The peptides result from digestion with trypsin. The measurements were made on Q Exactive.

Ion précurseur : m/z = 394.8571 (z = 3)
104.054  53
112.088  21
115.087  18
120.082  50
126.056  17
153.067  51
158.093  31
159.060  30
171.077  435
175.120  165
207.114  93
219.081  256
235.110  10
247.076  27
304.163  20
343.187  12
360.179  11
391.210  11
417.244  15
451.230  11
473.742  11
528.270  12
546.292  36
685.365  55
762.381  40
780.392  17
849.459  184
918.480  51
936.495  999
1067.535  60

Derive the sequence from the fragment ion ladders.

The uncharged mass of the precursor at m/z 394.8571 (3+) is 1181.549 Da.

The y ladder begins at 19.018 (water plus a proton) and is read from the C-terminus:
y1 175.120: +156.102 = R
y2 304.163: +129.043 = E
y3 417.244: +113.081 = L/I
y4 546.292: +129.048 = E
y6 849.459: +303.167 = possibly F + R (order not shown)
y7 936.495: +87.036 = S
y8 1067.535: +131.040 = M
Remaining mass between the last y ion and MH+: 115.02 = D

Result: DMS[303.167]ELER, incomplete where a mass is shown. L stands for leucine or isoleucine, which have the same mass.

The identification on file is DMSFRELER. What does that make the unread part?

303.167: FR, 303.170 by calculation
Total: 1181.550 Da calculated, 1181.549 Da from the precursor.

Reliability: 0.99
Annotation: 936.495 y7; 219.081 a2; 849.459 y6; 175.120 y1; 207.114 int SF-CO; 1067.535 y8; 685.365 y5-NH3; 104.054 immonium M; 918.480 y7-H2O; 120.082 immonium F; 546.292 y4; 158.093 y1-NH3; 247.076 b2; 112.088 immonium R-NH3; 304.163 y2; 417.244 y3; 343.187 y5-NH3^2+; 391.210 int SFR; 235.110 int SF